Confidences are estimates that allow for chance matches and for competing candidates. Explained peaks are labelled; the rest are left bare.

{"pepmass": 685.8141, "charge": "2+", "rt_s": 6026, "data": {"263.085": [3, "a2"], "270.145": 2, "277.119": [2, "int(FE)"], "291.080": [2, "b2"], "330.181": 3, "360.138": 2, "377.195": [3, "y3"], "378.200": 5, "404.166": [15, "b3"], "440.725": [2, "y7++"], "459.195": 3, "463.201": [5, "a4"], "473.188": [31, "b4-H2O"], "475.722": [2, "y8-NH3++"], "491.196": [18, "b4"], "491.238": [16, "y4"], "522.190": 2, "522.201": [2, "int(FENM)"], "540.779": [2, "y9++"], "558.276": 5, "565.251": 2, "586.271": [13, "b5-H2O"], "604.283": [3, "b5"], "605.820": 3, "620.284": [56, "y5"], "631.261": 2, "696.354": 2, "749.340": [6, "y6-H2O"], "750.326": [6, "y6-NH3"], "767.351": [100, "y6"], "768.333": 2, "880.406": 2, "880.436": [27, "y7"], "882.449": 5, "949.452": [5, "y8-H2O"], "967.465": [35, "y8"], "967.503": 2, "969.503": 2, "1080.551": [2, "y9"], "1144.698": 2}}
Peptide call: C[Pyro-carbamidomethyl]FLSLFENMAR
Confidence in the match: likely
Observed mass: 1369.614 Da

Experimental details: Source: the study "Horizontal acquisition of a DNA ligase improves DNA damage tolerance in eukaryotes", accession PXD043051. The sample material stems from Adineta vaga. Recorded for this sample: material: whole animal soluble protein extract. Proteolysis was carried out with trypsin. Spectra were acquired on timsTOF Pro.